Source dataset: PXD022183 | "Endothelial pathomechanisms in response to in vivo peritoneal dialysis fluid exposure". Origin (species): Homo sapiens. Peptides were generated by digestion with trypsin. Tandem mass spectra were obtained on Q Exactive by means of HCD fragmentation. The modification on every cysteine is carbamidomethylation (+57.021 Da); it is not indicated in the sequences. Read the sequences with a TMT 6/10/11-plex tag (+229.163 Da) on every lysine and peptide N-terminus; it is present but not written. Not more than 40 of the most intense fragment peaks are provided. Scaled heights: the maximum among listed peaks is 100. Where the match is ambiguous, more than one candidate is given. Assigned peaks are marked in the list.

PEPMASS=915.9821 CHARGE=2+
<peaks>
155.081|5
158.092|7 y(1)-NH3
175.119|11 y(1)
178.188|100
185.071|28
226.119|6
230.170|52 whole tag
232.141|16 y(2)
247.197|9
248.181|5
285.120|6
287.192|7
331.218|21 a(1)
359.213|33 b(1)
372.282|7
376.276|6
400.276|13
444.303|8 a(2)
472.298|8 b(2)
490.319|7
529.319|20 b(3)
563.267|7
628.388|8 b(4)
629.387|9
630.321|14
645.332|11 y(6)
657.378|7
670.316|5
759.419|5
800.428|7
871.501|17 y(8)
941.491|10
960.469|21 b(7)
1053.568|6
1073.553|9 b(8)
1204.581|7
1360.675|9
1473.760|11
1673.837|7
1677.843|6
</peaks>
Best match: EIGVGCDLLPSQTGR 99%
Modified residues: only the fixed ones
Elemental formula: C74[13C]4H132N21[15N]O26S
Precursor error: -0.6 ppm
Matched intensity: 44%
Backbone bonds with an ion: 9 of 14
Species: Homo sapiens
Order taken from the database: G5-D7, P10-T13